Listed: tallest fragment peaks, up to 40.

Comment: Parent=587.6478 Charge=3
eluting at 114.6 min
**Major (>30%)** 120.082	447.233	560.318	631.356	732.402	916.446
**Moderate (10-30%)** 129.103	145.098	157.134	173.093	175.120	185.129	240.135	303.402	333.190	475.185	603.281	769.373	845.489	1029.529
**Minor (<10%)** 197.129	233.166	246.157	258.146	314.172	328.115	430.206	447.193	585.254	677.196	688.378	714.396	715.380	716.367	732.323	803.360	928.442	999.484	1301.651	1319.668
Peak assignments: 175.120 is y1 +R, 246.157 is y2 +A, 333.190 is y3 +S, 447.233 is y4 +N, 560.318 is y5 +L, 631.356 is y6 +A, 732.402 is y7 +T, 845.489 is y8 +L, 1319.668 is y12, 185.129 is b2 +IA, 314.172 is b3 +E, 769.373 is b7, 916.446 is b8 +F, 1029.529 is b9 +L, 430.206 is y4-17, 714.396 is y7-18, 715.380 is y7-17, 1301.651 is y12-18, 157.134 is a2, 145.098 is TA-28 internal, 173.093 is TA internal, 240.135 is EK-18 internal, 258.146 is EK internal, 328.115 is PDD internal, 475.185 is PDDF internal, 120.082 is Imm-F
Proposed sequence: IAEKPDDFLTALNSAR (99%)
Mods: none
Molecular formula: C77H125N21O26
Monoisotopic mass: 1759.9105 Da
Precursor error: +6.3 ppm
Backbone bonds with an ion: 12 of 15
Species: Drosophila melanogaster
Precursor neutral mass: 1759.922 Da

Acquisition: The biological material was derived from Drosophila melanogaster. For digestion, trypsin was used. Fragmentation method: HCD.